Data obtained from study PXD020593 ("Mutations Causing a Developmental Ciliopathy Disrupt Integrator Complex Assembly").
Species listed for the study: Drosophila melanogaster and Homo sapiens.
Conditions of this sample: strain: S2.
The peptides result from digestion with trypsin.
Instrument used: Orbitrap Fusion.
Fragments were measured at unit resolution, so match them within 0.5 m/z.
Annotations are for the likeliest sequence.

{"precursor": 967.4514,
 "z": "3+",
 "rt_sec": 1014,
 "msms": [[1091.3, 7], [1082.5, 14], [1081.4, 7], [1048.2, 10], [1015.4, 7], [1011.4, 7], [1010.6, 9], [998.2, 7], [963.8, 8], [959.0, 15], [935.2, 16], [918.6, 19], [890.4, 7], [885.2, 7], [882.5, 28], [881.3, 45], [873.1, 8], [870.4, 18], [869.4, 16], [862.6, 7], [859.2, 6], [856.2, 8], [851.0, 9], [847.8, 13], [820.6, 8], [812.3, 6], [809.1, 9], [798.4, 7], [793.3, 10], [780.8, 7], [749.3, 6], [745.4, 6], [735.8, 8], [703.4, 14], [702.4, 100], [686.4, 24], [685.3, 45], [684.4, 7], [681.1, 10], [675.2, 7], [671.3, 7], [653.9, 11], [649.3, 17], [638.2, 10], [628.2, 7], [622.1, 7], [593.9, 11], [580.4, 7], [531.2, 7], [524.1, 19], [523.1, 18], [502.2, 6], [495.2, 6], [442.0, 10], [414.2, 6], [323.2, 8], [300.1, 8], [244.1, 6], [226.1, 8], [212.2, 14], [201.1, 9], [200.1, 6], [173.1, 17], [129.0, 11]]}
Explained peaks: 702.4 -> y13^2+ | 881.3 -> y8 | 685.3 -> y6 | 882.5 -> y8 M+1 | 686.4 -> y6 M+1 | 173.1 -> a2 | 653.9 -> y12^2+ | 201.1 -> b2 | 1010.6 -> y9 or b18^2+ | 226.1 -> y2-18 | 1081.4 -> y10 | 749.3 -> b13^2+ | 244.1 -> y2
Candidate peptides:
1. AELGESC(cam)QVHEQEPPQAEPVPSQEPK (prob. 90%)
Mass error: +1.0 ppm; Cleavages seen: 7 of 25; Protein match: Microcephalin, isoform D (MCPH1, E1JH39); Protein positions: 667-692; Taxon: Drosophila melanogaster; Order not fixed by the main ion series: A1-E2, L3-E13, P15-Q16, A17-E18, P19-V20, P21-E24, P25-K26